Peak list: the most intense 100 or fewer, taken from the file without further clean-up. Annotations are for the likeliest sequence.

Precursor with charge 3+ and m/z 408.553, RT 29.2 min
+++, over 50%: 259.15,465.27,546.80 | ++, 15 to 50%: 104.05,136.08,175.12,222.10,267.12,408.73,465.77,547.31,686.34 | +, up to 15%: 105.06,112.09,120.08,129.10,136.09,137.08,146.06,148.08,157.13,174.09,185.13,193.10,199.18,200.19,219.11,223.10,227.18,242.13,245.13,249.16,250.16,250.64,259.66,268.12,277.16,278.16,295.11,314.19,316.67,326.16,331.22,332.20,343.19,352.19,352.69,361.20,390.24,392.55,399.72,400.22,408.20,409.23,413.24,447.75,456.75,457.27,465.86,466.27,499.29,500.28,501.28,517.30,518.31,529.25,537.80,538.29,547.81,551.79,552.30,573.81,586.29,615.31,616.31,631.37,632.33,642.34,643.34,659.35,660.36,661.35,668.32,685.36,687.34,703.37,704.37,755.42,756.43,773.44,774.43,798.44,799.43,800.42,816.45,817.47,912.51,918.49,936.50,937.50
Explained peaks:
immonium M: 104.05
immonium M iso1: 105.06
immonium R-NH3: 112.09
immonium Y: 136.08
immonium Y iso1: 137.08
int. IA-CO: 157.13
y1+: 175.12
int. IA: 185.13
int. LI-CO: 199.18
int. LI-CO iso1: 200.19
int. LI: 227.18
int. YL-CO: 249.16
int. YL-CO iso1: 250.16
y3-NH3++: 250.64
y3++: 259.15
y3++ iso1: 259.66
a2+: 267.12
a2+ iso1: 268.12
int. YL: 277.16
int. YL iso1: 278.16
b2+: 295.11
y2-NH3+: 314.19
y4++: 316.67
y2+: 331.22
int. WR: 343.19
y5++: 352.19
y5++ iso1: 352.69
int. YLI: 390.24
y6-H2O++: 399.72
int. LIAD: 413.24
y7-NH3++: 456.75
y7++: 465.27
y7++ iso1: 465.77
y7++ iso2: 466.27
y3-H2O+: 499.29
y3-NH3+: 500.28
y3-NH3+ iso1: 501.28
y3+: 517.30
y3+ iso1: 518.31
int. ADWR: 529.25
y8-H2O++: 537.80
y8-NH3++: 538.29
y8++: 546.80
y8++ iso1: 547.31
y8++ iso2: 547.81
y4-NH3+: 615.31
y4-NH3+ iso1: 616.31
y4+: 632.33
y5-H2O+: 685.36
y5-NH3+: 686.34
y5-NH3+ iso1: 687.34
y5+: 703.37
y5+ iso1: 704.37
y6-H2O+: 798.44
y6-NH3+: 799.43
y6-NH3+ iso1: 800.42
y6+: 816.45
y7-NH3+: 912.51
Hits: {"MYLIADWRR": "99%"}
Elemental formula: C56H86N16O13S
Matched intensity: 82%
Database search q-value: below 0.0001
Neutral mass: 1222.637 Da

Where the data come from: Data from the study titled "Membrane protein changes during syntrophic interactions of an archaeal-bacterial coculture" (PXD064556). The study covers Nitratidesulfovibrio vulgaris str. Hildenborough and Methanococcus maripaludis S2. Recorded for this sample: material: whole cells; medium: CCMA medium, anaerobic, 37 °C; time: stationary phase. Digestion was done with trypsin. Fragment spectra were generated by HCD and measured on Orbitrap Exploris 480.